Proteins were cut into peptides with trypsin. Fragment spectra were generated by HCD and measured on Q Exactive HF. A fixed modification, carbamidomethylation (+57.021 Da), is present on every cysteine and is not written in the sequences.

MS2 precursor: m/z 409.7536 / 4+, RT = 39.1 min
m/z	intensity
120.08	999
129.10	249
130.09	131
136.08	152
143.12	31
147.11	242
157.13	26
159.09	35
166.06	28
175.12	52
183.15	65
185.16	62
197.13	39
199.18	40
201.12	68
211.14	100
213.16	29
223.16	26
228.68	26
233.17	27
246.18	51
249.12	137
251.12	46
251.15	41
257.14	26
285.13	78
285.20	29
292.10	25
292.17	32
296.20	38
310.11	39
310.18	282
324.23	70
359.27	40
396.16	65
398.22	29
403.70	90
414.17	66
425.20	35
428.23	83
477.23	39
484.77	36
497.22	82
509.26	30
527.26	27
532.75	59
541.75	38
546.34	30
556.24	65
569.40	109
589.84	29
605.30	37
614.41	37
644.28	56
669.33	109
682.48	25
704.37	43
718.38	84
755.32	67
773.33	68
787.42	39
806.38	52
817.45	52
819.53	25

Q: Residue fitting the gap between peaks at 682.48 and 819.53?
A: The gap equals 137.05 and corresponds to histidine (H), which has a residue mass of 137.06.

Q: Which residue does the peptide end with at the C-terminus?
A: Lysine (K)

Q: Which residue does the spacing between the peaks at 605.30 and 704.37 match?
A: The gap is 99.07, which matches valine (V), residue mass 99.07.

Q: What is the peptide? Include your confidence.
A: VGDHPVVIHLPIIVK [confident]

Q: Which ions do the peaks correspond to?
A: 129.10 is a2; 130.09 is y1-NH3; 147.11 is y1; 246.18 is y2; 285.20 is y5²⁺; 296.20 is int(PVV); 310.11 is int(GDH); 324.23 is int(LPI); 359.27 is y3; 546.34 is int(PVVIH); 569.40 is y5; 605.30 is b6; 614.41 is y11²⁺; 682.48 is y6; 704.37 is b7; 817.45 is b8; 819.53 is y7